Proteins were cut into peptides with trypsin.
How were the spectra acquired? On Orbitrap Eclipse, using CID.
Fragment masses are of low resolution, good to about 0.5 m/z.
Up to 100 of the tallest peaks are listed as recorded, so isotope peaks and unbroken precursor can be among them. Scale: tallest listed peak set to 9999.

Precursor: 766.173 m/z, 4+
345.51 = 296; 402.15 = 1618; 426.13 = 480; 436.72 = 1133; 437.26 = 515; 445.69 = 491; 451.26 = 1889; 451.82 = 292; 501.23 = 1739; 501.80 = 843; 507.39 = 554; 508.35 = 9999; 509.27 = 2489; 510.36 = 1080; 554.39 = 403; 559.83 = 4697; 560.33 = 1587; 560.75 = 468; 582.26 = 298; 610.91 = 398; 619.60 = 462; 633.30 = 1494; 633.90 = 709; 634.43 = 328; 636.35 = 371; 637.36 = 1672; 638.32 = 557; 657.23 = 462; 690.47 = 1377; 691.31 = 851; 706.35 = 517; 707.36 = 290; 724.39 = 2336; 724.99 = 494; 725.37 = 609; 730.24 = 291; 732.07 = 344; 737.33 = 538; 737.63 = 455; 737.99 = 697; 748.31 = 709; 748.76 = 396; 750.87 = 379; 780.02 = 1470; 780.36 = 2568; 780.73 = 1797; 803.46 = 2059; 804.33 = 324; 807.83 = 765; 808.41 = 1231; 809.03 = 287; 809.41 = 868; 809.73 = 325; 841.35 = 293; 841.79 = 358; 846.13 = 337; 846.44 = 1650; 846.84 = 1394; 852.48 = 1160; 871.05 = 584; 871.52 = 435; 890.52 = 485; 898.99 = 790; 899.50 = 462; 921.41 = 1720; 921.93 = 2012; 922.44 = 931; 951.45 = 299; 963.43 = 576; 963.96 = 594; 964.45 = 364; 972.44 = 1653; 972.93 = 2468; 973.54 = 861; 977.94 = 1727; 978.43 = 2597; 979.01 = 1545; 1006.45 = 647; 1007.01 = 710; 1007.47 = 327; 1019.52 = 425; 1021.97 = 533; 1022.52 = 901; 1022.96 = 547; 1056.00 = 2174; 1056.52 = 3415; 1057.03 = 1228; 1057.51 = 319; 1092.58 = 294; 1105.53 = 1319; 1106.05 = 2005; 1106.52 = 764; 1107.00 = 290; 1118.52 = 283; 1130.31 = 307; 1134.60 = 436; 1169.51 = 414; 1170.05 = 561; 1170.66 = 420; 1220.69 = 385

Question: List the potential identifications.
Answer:
* [TMTpro]-ATAAAISEVFDFSNLIGVVGASEGK[TMTpro] (high, 99%)

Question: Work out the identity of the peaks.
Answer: 451.26 y1 | 508.35 y2 | 509.27 y2+i | 559.83 b9^2 | 637.36 y3 | 638.32 y3+i | 690.47 b5 | 706.35 y4-H2O | 724.39 y4 | 803.46 b6 | 804.33 b6+i | 808.41 b13^2 | 852.48 y6 | 890.52 b7 | 898.99 y15^2 | 921.93 b15^2 | 951.45 y7 | 972.93 y16^2 | 977.94 b16^2 | 1019.52 b8 | 1022.52 y17^2 | 1056.52 b18^2 | 1106.05 b19^2 | 1118.52 b9 | 1220.69 y10

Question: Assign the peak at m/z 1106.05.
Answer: Ion: b19^2. m/z: 1106.05. Corresponds to the first 19 residues (ATAAAISEVFDFSNLIGVV), charge 2+.

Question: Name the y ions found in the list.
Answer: y1, y2, y3, y4, y6, y7, y10, y15, y16 and y17.